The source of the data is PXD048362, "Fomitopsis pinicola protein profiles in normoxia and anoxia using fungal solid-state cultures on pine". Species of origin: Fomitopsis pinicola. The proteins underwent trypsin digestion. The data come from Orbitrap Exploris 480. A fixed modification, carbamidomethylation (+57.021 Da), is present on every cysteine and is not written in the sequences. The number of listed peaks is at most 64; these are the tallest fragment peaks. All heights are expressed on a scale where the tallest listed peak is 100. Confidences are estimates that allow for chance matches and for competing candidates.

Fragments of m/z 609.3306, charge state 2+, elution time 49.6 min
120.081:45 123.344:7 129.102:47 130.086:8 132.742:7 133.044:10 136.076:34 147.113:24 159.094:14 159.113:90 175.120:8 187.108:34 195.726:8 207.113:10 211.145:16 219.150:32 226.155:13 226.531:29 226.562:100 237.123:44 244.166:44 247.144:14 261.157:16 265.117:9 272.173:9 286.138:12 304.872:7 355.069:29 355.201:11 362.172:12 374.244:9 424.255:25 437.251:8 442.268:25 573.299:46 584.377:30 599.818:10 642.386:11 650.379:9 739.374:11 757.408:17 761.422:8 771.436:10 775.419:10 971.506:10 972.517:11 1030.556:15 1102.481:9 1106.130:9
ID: FVDVAIPTNNK
Estimated confidence: 0.99
Theoretical neutral mass: 1216.6452 Da
Precursor mass error: +1.2 ppm
Matched intensity: 29%
Protein: Small ribosomal subunit protein uS2 (RPS0, S8FGR9)
Observed mass: 1216.647 Da
Stretches of unproven order: F1-V2, A5-I6, P7-N9
What each peak is:
immonium F	120.081
y1-H2O	129.102
y1-NH3	130.086
y1	147.113
a2	219.150
b2	247.144
y2	261.157
internal DVA	286.138
b3	362.172
y5	573.299
y7	757.408
y9	971.506
y9 M+1	972.517